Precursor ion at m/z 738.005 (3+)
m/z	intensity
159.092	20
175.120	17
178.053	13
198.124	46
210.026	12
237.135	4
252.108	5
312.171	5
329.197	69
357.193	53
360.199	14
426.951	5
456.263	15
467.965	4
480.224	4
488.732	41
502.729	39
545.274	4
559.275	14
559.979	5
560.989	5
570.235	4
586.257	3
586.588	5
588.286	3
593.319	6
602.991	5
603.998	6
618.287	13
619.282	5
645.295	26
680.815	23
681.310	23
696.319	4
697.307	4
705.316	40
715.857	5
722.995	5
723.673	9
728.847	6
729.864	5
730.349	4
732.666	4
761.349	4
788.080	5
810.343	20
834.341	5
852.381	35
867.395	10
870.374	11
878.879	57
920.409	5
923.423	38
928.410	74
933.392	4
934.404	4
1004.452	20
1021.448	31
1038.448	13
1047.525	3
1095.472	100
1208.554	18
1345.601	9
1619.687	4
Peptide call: [+57.0215]-IWVHNC[+57.0215]HIGDAFSEEANR - favoured, 80% or another sequence or form - outside chance, 20%
Precursor neutral mass: 2210.993 Da
Interpreted peaks: imm(W) 159.09, y1 175.12, internal VH 237.14, internal HN 252.11, a2 329.20, b2 357.19, y3 360.20, b3 456.26, b7++ 502.73, b8++ 559.28, y15+++ 586.26, y15+++ iso1 586.59, b4 593.32, y5 618.29, b10++ 645.30, b11++ 680.82, y6 705.32, y14++ 810.34, y7 852.38, b6 867.40, y15++ 878.88, y8 923.42, y16++ 928.41, b7 1004.45, y17++ 1021.45, y9 1038.45, y10 1095.47, y11 1208.55, y12 1345.60, y14 1619.69

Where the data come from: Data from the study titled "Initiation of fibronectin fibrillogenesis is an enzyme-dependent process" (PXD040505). Sample organism: Homo sapiens. Proteins were subjected to digestion with trypsin. Fragmentation mode: HCD.